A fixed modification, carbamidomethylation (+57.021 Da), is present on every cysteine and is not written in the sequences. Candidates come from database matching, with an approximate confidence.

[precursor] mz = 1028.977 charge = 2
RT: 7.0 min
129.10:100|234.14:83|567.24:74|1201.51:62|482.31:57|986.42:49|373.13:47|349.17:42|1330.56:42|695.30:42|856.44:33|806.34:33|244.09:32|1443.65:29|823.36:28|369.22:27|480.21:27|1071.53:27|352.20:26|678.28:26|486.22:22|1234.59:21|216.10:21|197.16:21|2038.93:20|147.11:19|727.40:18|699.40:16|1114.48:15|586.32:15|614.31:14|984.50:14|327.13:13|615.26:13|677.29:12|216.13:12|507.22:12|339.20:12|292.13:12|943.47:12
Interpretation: KINEELESQYQQSMDSK 99%
Molecular formula: C85H137N23O34S | Theoretical neutral mass: 2055.9419 Da | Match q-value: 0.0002 | Stretches of unproven order: K1-E5
Marked peaks: 129.10 (y1-H2O); 147.11 (y1); 216.10 (int. SQ); 216.13 (y2-H2O); 234.14 (y2); 244.09 (int. NE); 292.13 (int. QY); 339.20 (b3-NH3); 349.17 (y3); 373.13 (int. NEE); 480.21 (y4); 486.22 (int. INEE); 507.22 (int. SQYQ); 567.24 (y5); 586.32 (a5); 614.31 (b5); 677.29 (y6-H2O); 678.28 (y6-NH3); 695.30 (y6); 699.40 (a6); 727.40 (b6); 806.34 (y7-NH3); 823.36 (y7); 856.44 (b7); 943.47 (b8); 986.42 (y8); 1071.53 (b9); 1114.48 (y9); 1201.51 (y10); 1234.59 (b10); 1330.56 (y11); 1443.65 (y12)

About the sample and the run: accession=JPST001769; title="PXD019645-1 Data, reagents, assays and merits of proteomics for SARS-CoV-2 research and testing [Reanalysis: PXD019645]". Proteolysis was carried out with trypsin. Instrument of acquisition: Orbitrap Fusion Lumos.